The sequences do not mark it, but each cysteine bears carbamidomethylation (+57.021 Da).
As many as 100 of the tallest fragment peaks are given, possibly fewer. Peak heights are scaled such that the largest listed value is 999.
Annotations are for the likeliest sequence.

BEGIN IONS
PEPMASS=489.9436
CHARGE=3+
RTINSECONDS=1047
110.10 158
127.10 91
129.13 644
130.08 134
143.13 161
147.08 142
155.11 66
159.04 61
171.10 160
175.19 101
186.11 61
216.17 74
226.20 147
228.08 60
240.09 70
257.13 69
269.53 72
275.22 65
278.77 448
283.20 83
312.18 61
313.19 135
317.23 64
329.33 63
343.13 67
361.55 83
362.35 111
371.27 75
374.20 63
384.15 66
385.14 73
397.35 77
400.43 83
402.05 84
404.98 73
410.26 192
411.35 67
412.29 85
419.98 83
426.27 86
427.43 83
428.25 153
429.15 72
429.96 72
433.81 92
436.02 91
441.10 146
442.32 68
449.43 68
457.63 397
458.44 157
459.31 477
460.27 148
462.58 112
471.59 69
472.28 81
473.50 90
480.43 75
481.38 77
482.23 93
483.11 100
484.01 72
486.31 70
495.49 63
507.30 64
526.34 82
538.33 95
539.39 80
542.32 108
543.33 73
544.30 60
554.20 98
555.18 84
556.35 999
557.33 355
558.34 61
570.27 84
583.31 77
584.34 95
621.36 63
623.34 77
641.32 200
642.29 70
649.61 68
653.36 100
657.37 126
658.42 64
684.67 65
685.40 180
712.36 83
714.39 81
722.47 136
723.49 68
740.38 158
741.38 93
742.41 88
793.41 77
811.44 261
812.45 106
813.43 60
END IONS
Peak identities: 129.13 [y1-18] | 143.13 [a2] | 147.08 [y1] | 171.10 [b2] | 228.08 [b3] | 275.22 [y2] | 278.77 [y5(2+)] | 459.31 [y4] | 460.27 [y4 13C] | 538.33 [y5-18] | 556.35 [y5] | 557.33 [y5 13C] | 653.36 [b7] | 657.37 [y6] | 658.42 [y6 13C] | 740.38 [b8] | 741.38 [b8 13C] | 793.41 [b9-18] | 811.44 [b9] | 812.45 [b9 13C]
Rank 1: VAGPKEASATPPSKK (0.99)
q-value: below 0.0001
Source protein: Nascent polypeptide-associated complex subunit alpha, muscle-specific form (Naca, P70670)
Taxon: Mus musculus
Measured neutral mass: 1466.809 Da

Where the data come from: Species of origin: Mus musculus. Cleavage enzyme: trypsin. Fragment m/z values are accurate only to about 0.5.